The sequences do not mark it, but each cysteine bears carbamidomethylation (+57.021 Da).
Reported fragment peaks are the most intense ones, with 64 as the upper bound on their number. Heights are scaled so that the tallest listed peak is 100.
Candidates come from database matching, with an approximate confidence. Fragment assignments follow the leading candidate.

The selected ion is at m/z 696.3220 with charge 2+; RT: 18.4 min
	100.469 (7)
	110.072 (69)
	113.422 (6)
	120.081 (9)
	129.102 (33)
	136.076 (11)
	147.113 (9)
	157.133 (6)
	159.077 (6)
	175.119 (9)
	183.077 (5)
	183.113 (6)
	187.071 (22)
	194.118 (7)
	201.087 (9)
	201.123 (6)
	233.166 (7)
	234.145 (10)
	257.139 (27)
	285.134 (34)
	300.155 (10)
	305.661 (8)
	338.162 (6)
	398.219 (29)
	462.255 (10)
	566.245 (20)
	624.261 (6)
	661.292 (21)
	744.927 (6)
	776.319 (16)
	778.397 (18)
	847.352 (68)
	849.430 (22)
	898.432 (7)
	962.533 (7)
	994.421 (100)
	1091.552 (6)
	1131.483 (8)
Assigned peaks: y1 +R at 175.119, y5 at 661.292, y6 +D at 776.319, y7 +A at 847.352, y8 +F at 994.421, y9 +H at 1131.483, y9²⁺ at 566.245, b3 +LFH at 398.219, a2 at 233.166, int AD-CO at 159.077, int AD at 187.071, int FH-CO at 257.139, int FH at 285.134, imm H at 110.072, imm F at 120.081
Sequence: LFHFADENNER (99%)
Formula: C61H86N18O20
Monoisotopic mass: 1390.6266 Da
Intensity explained: 67%
Backbone bonds with an ion: 6 of 10
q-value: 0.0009
Protein match: Translocating chain-associated membrane protein 2 (Tram2, Q924Z5)
Residues: 233-243
Organism: Mus musculus
Precursor neutral mass: 1390.629 Da
Stretches of unproven order: L1-F2, E7-E10

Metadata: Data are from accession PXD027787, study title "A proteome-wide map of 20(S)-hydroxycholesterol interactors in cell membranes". The sample is from Mus musculus. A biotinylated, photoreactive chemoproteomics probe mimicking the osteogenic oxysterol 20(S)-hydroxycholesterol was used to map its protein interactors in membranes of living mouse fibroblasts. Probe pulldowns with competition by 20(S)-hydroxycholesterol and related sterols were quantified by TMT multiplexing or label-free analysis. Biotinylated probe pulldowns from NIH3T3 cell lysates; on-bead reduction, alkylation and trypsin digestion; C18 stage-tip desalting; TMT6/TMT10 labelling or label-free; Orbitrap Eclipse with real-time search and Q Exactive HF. Sample conditions: strain: NIH3T3; material: cell lysate; extract: biotinylated 20(S)-hydroxycholesterol probe pulldown. Digestion: trypsin. Fragment ions were generated by HCD.